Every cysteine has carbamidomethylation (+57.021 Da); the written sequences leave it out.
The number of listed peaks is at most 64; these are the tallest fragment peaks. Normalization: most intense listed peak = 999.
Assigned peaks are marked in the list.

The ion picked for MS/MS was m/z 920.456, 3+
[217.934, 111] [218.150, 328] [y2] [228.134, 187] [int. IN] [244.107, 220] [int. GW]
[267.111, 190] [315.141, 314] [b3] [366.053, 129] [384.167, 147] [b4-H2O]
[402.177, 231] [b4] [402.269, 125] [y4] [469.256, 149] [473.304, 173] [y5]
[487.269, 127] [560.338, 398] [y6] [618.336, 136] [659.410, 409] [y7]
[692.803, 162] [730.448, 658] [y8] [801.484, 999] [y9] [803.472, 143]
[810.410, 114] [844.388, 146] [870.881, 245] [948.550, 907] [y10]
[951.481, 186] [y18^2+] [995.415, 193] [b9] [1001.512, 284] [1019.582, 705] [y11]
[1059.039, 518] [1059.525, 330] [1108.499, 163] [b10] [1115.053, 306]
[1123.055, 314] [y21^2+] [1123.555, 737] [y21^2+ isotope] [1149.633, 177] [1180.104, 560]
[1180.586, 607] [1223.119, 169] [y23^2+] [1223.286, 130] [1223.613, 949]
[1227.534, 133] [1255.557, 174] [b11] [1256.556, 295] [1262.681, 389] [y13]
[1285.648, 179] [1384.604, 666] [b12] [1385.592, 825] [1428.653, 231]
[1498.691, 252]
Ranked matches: {"AGWSLEDVDLFEINEAFAAVSAAIAK plus a sodium ion in place of a proton (+21.982 Da), site not determined": "90%"}
Protein: Acetyl-CoA acetyltransferase, cytosolic (LOC100760000, G3HGP4)
Precursor neutral mass: 2758.346 Da

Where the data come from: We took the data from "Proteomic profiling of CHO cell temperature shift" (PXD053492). This sample is of Cricetulus griseus origin. The sample: strain: CHO-K1 (monoclonal antibody producing); material: cells; medium: SFM-II; treatment: 37 °C (no shift). The enzyme used for digestion was trypsin. The mass spectrometer used was Orbitrap Eclipse, with HCD as the fragmentation method.